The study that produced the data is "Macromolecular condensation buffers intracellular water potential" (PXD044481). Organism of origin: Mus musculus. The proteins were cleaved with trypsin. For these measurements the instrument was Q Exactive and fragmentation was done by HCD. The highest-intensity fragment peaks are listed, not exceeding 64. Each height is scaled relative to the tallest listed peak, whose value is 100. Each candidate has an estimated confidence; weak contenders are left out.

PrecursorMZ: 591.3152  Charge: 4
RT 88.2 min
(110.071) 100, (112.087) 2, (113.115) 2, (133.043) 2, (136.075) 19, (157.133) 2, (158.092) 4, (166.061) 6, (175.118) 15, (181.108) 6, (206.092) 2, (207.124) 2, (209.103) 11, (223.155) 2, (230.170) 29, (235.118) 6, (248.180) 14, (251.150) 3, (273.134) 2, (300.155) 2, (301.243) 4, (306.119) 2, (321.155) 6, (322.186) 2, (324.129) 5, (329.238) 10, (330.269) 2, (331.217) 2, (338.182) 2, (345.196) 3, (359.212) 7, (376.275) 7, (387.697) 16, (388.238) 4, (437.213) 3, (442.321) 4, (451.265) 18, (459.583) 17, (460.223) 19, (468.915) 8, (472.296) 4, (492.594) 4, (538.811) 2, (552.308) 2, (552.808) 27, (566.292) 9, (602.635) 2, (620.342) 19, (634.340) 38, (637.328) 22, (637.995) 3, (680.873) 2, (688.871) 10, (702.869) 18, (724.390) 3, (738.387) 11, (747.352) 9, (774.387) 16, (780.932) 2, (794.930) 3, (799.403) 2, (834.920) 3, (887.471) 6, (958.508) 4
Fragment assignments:
y1 175.118
y2 338.182
y3 451.265
y4 566.292
y5 637.328
y6 774.387
y6++ 387.697
y7 887.471
y8 958.508
b1 359.212
b2 472.296
b4 747.352
b5++ 552.808
b6++ 634.340
b7++ 702.869
b7+++ 468.915
b8++ 738.387
b8+++ 492.594
b9++ 794.930
b12+++ 637.995
y1-NH3 158.092
y2-NH3 321.155
a1 331.217
internal HA-CO 181.108
internal HA 209.103
internal IH-CO 223.155
internal IH 251.150
internal ADI 300.155
internal HAI 322.186
internal HAD 324.129
internal IHAD 437.213
immonium H 110.071
immonium R-NH3 112.087
immonium C(cam) 133.043
immonium Y 136.075
whole tag 230.170
Possible sequences:
* [TMT6plex]-EIC[Carbamidomethyl]DK[TMT6plex]YHAIHADIYR - 0.99
Formula: C100[13C]8H166N26[15N]2O29S; Monoisotopic mass: 2361.2305 Da; Precursor error: +0.5 ppm; Bonds covered: 13 of 14; Protein match: Methionine--tRNA ligase, cytoplasmic (Mars1, Q68FL6); Organism: Mus musculus; Precursor neutral mass: 2361.232 Da; Order not fixed by the main ion series: C3-D4